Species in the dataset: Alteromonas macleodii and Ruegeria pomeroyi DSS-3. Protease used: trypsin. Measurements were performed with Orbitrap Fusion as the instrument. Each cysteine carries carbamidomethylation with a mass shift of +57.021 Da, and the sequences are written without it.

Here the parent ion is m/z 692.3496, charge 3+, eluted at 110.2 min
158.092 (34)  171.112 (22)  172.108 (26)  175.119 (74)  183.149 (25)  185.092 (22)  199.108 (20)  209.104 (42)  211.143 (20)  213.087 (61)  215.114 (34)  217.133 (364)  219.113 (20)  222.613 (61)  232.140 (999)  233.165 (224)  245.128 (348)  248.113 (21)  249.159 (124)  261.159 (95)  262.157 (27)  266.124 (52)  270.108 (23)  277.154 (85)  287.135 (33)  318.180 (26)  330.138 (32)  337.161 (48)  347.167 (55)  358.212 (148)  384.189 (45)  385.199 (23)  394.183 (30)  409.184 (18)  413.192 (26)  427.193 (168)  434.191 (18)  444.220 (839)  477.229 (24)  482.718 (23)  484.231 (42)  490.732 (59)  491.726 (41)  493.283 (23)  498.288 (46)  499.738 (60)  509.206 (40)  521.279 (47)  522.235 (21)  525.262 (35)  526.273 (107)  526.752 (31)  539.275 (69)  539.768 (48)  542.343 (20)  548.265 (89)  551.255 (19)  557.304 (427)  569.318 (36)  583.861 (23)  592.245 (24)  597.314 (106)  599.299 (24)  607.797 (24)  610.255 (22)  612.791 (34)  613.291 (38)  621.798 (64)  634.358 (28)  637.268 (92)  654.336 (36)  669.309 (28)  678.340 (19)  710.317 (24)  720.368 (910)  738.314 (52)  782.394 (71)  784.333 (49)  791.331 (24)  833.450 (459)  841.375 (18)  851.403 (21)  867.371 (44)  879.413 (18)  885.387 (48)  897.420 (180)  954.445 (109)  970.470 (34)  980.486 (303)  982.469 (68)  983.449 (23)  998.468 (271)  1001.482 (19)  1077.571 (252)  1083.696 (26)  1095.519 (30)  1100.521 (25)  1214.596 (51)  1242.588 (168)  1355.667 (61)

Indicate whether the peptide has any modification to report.
No.

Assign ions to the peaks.
y1+ +R at 175.119, y2+ +G at 232.140, y3+ +D at 347.167, y4+ +P at 444.220, y4++ at 222.613, y5+ +L at 557.304, y6+ +Y at 720.368, y7+ +L at 833.450, y9+ +PF at 1077.571, b2+ +LF at 261.159, b3+ +G at 318.180, b5+ +AH at 526.273, b6+ +A at 597.314, b7+ +G at 654.336, b8+ +Q at 782.394, b9+ +D at 897.420, b10+ +T at 998.468, b10++ at 499.738, b11+ +P at 1095.519, b11++ at 548.265, b12+ +F at 1242.588, b12++ at 621.798, b13+ +L at 1355.667, b13++ at 678.340, y1-NH3+ at 158.092, y2-NH3+ at 215.114, y3-NH3+ at 330.138, y4-NH3+ at 427.193, b9-H2O+ at 879.413, b10-H2O++ at 490.732, b12-H2O++ at 612.791, b12-NH3++ at 613.291, a2+ at 233.165, a6+ at 569.318, a10+ at 970.470, a12+ at 1214.596, internal TP-CO at 171.112, internal LP-CO at 183.149, internal PD-CO at 185.092, internal TP at 199.108, internal AH at 209.104, internal LP at 211.143, internal PD at 213.087, internal PF-CO at 217.133, internal PF at 245.128, internal LY-CO at 249.159, internal GAH at 266.124, internal PDG at 270.108, internal LY at 277.154, internal GAHA at 337.161, internal PFL at 358.212, internal HAGQ at 394.183, internal FGAH at 413.192, internal PFLY at 521.279, internal PFLYL at 634.358

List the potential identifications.
#1 LFGAHAGQDTPFLYLPDGR: 0.99

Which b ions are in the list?
b2, b3, b5, b6, b7, b8, b9, b10, b11, b12 and b13.

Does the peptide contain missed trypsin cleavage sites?
Count: 0.

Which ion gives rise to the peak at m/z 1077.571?
The ion observed at m/z 1077.571 is y9+. It represents the last 9 residues (PFLYLPDGR), charge 1+.

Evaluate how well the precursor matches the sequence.
The calculated value is m/z 692.3497, and the resulting error is -0.1 ppm.